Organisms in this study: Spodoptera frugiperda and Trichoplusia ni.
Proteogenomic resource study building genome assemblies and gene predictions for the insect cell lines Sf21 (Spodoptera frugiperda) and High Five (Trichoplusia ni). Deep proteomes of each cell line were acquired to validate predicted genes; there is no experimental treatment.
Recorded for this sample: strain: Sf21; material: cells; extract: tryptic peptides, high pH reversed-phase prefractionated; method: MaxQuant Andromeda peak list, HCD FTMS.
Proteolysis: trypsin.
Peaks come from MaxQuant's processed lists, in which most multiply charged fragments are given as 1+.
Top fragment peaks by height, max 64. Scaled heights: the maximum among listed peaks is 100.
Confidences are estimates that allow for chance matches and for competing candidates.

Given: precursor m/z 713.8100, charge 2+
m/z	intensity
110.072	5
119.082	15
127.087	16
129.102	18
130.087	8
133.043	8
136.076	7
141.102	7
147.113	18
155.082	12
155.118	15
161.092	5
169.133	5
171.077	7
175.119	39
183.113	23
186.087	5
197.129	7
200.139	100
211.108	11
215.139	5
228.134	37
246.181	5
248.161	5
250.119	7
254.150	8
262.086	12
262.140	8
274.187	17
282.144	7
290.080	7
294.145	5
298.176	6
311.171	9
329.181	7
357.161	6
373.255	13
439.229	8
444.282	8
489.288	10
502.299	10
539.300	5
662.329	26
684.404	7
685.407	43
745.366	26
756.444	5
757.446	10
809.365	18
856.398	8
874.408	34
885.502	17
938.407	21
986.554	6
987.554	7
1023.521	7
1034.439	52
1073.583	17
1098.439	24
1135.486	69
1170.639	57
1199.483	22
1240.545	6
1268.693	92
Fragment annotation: 175.119 [y1], 274.187 [y2], 373.255 [y3], 502.299 [y4], 662.329 [y5], 809.365 [y6], 938.407 [y7], 1098.439 [y8], 1199.483 [y9], 228.134 [b2], 329.181 [b3], 745.366 [y6-CH4SO], 874.408 [y7-CH4SO], 1034.439 [y8-CH4SO], 1135.486 [y9-CH4SO], 211.108 [b2-NH3], 311.171 [b3-H2O], 200.139 [a2], 133.043 [Imm-C(cam)]
Hits:
1. NLTC(+57.02)EM(+15.99)C(+57.02)EVVR | confident, 99%
Elemental formula: C55H95N17O21S3 | Theoretical neutral mass: 1425.6051 Da | Precursor mass error: +0.3 ppm | Intensity explained: 49% | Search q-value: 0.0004 | Neutral mass: 1425.605 Da | Order taken from the database: N1-L2